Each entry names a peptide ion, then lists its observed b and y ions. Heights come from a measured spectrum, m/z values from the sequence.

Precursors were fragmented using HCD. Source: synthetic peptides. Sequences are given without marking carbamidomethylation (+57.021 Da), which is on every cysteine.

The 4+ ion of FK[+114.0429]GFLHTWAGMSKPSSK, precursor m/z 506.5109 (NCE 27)
147.113;30 [y1] 209.618;20 [y4++] 234.145;8 [y2] 317.182;5 [y6++]
321.177;10 [y3] 390.214;13 [b2] 418.230;99 [y4] 422.727;16 [b6++]
439.552;18 [y12+++] 446.731;11 [y9++] 447.235;7 [b3] 473.251;18 [b7++]
477.247;6 [y13+++] 545.277;100 [y15+++] 546.325;5 [y5] 590.295;55 [y11++]
594.303;15 [b4] 601.809;12 [b9++] 625.989;17 [y16+++] 626.310;27 [b16+++]
630.320;45 [b10++] 633.357;30 [y6] 658.824;21 [y12++] 695.840;14 [b11++]
707.388;27 [b5] 739.356;16 [b12++] 803.403;9 [b13++] 817.411;9 [y15++]
821.419;17 [y8] 892.456;16 [y9]

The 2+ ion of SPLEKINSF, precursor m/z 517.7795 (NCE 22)
166.086;25 [y1] 185.092;33 [b2] 253.118;25 [y2] 298.176;16 [b3]
367.161;6 [y3] 391.724;3 [b7++] 425.737;28 [y7++] 427.219;17 [b4]
435.240;15 [b8++] 474.263;100 [y8++] 480.245;2 [y4] 555.314;5 [b5]
608.340;18 [y5] 668.398;10 [b6] 737.383;38 [y6] 782.441;18 [b7]
850.467;45 [y7] 869.473;16 [b8] 947.520;2 [y8]

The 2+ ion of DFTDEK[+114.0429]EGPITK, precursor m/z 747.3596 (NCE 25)
147.113;16 [y1] 248.160;54 [y2] 263.103;44 [b2] 361.245;2 [y3]
364.150;19 [b3] 458.297;26 [y4] 479.177;12 [b4] 508.275;7 [y8++]
515.319;65 [y5] 565.788;14 [y9++] 608.220;10 [b5] 616.312;100 [y10++]
644.361;54 [y6] 674.307;2 [b11++] 689.846;25 [y11++] 850.358;15 [b6]
886.499;40 [y7] 979.400;24 [b7] 1015.542;30 [y8] 1036.422;12 [b8]
1130.569;63 [y9] 1231.616;44 [y10] 1246.559;24 [b10] 1347.606;9 [b11]

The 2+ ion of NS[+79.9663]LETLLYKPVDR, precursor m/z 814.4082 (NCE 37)
175.119;49 [y1] 282.049;7 [b2] 290.146;6 [y2] 389.214;3 [y3]
395.133;2 [b3] 445.758;4 [y7++] 486.267;91 [y4] 502.300;3 [y8++]
524.175;3 [b4] 552.824;7 [y9++] 614.362;47 [y5] 617.346;4 [y10++]
673.888;1 [y11++] 777.425;100 [y6] 890.509;92 [y7] 1003.594;43 [y8]
1104.641;61 [y9] 1233.684;41 [y10] 1346.768;3 [y11]

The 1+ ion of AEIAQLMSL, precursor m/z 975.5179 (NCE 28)
201.087;25 [b2] 219.134;8 [y2] 314.171;67 [b3] 385.208;43 [b4]
513.267;78 [b5] 591.317;19 [y5] 626.351;100 [b6] 757.391;23 [b7]
844.423;13 [b8]

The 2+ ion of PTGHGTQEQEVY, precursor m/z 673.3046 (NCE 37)
182.081;66 [y1] 199.108;10 [b2] 256.129;3 [b3] 276.132;4 [b6++]
281.150;32 [y2] 340.162;24 [b7++] 393.188;40 [b4] 404.683;68 [b8++]
450.210;22 [b5] 468.712;96 [b9++] 533.233;59 [b10++] 551.257;34 [b6]
679.316;65 [b7] 808.358;100 [b8] 936.417;62 [b9] 1065.460;75 [b10]
1147.501;3 [y10] 1164.528;6 [b11]

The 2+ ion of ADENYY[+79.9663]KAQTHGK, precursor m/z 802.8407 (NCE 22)
204.134;10 [y2] 316.114;2 [b3] 341.193;12 [y3] 430.157;6 [b4]
442.241;16 [y4] 570.299;9 [y5] 588.266;5 [y9++] 593.220;10 [b5]
641.337;12 [y6] 645.287;25 [y10++] 701.277;23 [b11++] 709.809;100 [y11++]
729.788;16 [b12++] 767.322;7 [y12++] 769.432;8 [y7] 836.250;7 [b6]
964.345;4 [b7] 1012.461;17 [y8] 1035.382;5 [b8] 1163.441;11 [b9]
1175.525;6 [y9] 1401.547;4 [b11]

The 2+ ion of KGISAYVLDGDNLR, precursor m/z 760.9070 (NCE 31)
175.119;27 [y1] 186.124;15 [b2] 288.203;4 [y2] 299.208;38 [b3]
386.240;15 [b4] 402.246;46 [y3] 457.277;35 [b5] 574.294;100 [y5]
620.340;35 [b6] 689.321;46 [y6] 719.409;31 [b7] 802.405;81 [y7]
832.493;15 [b8] 901.474;81 [y8] 947.520;19 [b9] 1064.537;81 [y9]
1119.568;8 [b11] 1135.574;46 [y10] 1222.606;85 [y11] 1335.690;12 [y12]
1392.712;50 [y13]

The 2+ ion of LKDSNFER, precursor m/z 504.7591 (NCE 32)
175.119;8 [y1] 242.186;8 [b2] 304.162;1 [y2] 357.213;4 [b3]
448.217;42 [y7++] 451.230;3 [y3] 565.273;4 [y4] 652.305;26 [y5]
767.332;100 [y6] 895.427;8 [y7]

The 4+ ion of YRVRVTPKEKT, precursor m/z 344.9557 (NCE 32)
120.066;18 [y1] 248.160;12 [y2] 259.157;1 [b6+++] 288.174;42 [b4++]
301.679;4 [y5++] 320.172;8 [b2] 334.207;4 [b8+++] 337.708;11 [b5++]
353.217;2 [y9+++] 377.221;20 [b9+++] 388.232;100 [b6++] 405.251;8 [y10+++]
419.240;2 [b3] 419.919;20 [b10+++] 436.759;4 [b7++] 479.788;2 [y8++]
500.806;49 [b8++] 505.298;7 [y4] 529.322;3 [y9++] 565.327;24 [b9++]
575.341;5 [b4] 602.351;3 [y5] 674.410;2 [b5] 872.510;2 [b7]

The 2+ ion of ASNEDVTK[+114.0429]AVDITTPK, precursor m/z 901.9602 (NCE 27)
147.113;10 [y1] 244.166;100 [y2] 273.119;10 [b3] 345.213;26 [y3]
402.162;11 [b4] 446.261;24 [y4] 517.189;33 [b5] 559.345;22 [y5]
616.257;16 [b6] 674.372;38 [y6] 717.305;12 [b7] 773.440;28 [y7]
822.926;13 [y14++] 844.477;68 [y8] 959.443;17 [b8] 1086.615;39 [y9]
1129.548;21 [b10] 1187.663;95 [y10] 1244.575;13 [b11] 1286.731;17 [y11]
1401.758;28 [y12]

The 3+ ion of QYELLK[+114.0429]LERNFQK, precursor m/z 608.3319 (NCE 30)
147.113;17 [y1] 275.171;6 [y2] 292.129;7 [b2] 346.696;4 [y5++]
411.217;6 [y6++] 421.172;5 [b3] 467.759;19 [y7++] 588.828;60 [y8++]
645.370;100 [y9++] 692.384;17 [y5] 701.912;70 [y10++] 766.433;74 [y11++]
774.912;4 [b11++] 821.426;10 [y6] 838.941;9 [b12++] 847.965;17 [y12++]
934.510;12 [y7]